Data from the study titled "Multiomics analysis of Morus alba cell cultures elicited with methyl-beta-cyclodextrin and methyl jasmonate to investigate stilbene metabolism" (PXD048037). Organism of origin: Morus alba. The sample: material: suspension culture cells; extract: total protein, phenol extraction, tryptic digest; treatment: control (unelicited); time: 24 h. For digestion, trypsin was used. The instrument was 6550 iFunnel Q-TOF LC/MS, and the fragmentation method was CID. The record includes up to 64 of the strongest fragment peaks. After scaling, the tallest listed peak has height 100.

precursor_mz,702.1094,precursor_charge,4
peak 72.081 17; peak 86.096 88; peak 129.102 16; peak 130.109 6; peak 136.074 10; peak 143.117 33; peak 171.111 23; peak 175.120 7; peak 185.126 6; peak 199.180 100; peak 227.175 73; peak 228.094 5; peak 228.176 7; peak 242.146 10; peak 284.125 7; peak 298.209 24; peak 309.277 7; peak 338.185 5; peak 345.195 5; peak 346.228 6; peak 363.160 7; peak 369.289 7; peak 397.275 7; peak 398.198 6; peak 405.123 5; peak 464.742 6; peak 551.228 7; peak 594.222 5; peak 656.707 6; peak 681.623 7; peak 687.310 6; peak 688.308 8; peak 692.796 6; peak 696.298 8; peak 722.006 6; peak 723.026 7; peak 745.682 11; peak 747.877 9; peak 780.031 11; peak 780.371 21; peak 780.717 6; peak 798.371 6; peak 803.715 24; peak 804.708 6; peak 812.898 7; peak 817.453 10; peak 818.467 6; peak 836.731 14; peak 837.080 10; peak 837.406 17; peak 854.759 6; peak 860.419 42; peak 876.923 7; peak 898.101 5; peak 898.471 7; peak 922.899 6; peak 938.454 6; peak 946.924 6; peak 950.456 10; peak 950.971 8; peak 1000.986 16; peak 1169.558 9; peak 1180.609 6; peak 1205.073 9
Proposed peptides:
  LLAVASSYTFEEGEKPHEPDAIFVR (prob. 99%)
Modified residues: none
Chemical formula: C128H193N31O40
Protein: Mitotic checkpoint protein (L484_003684, W9RAF5)
Stretches of unproven order: G13-K15, P16-E18, P19-V24
Ions assigned: imm V at 72.08, imm L/I at 86.10, imm Y at 136.07, int. AV-28 at 143.12, int. AV at 171.11, y1 at 175.12, int. LA at 185.13, a2 at 199.18, b2 at 227.18, int. PDA at 284.13, b3 at 298.21, b4 at 397.28, y8-18^2 at 464.74, y18^3 at 722.01, y13^2 at 747.88, y20^3 at 780.03, y20^3 iso1 at 780.37, y21^3 at 803.72, y7 at 817.45, y22^3 at 836.73, y23^3 at 860.42, y15^2 at 876.92, y24^3 at 898.10, y16^2 at 950.46, y17^2 at 1000.99, y20^2 at 1169.56, y10 at 1180.61, y21^2 at 1205.07